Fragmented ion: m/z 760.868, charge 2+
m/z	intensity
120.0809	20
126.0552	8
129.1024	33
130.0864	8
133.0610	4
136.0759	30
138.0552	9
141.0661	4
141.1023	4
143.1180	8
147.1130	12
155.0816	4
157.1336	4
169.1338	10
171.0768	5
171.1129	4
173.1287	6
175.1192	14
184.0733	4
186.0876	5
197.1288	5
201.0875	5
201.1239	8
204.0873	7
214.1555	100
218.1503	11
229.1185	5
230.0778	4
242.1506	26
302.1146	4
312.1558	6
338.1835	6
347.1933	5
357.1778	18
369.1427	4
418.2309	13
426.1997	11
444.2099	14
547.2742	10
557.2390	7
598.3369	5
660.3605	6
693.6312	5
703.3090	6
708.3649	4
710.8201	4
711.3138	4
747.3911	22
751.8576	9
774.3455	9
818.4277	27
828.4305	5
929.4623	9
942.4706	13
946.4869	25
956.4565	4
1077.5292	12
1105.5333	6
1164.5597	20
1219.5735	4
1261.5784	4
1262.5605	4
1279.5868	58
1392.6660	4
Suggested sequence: [+57.0215]-ALDSMQASLEAEAK
Confidence in the match: 0.75
Also possible: -
Measured neutral mass: 1519.721 Da
Peak assignments: 129.1024 y1-H2O | 130.0864 y1-NH3 | 147.1130 y1 | 201.0875 internal-EA | 201.1239 y2-NH3 | 214.1555 a2 | 218.1503 y2 | 229.1185 internal-LD | 242.1506 b2 | 347.1933 y3 | 357.1778 b3 | 418.2309 y4 | 426.1997 b4-H2O | 444.2099 b4 | 547.2742 y5 | 557.2390 b5-H2O | 660.3605 y6 | 703.3090 b6 | 747.3911 y7 | 751.8576 precursor-H2O^2+ | 774.3455 b7 | 818.4277 y8 | 929.4623 y9-NH3 | 946.4869 y9 | 956.4565 b9-H2O | 1077.5292 y10 | 1164.5597 y11 | 1261.5784 y12-H2O | 1262.5605 y12-NH3 | 1279.5868 y12 | 1392.6660 y13

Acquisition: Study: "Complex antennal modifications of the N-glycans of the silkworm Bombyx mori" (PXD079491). This sample is of Bombyx mori origin. The study characterises the N-glycome and N-glycoproteome of the silkworm Bombyx mori larvae and pupae, including virus-susceptible and virus-resistant strains, and finds glucuronylated and phosphorylcholine-modified glycans. The deposited run is a HILIC-enriched tryptic glycopeptide sample used to identify which proteins carry these glycans. Proteins were proteolysed with trypsin. Recorded with HCD fragmentation (instrument: Q Exactive HF).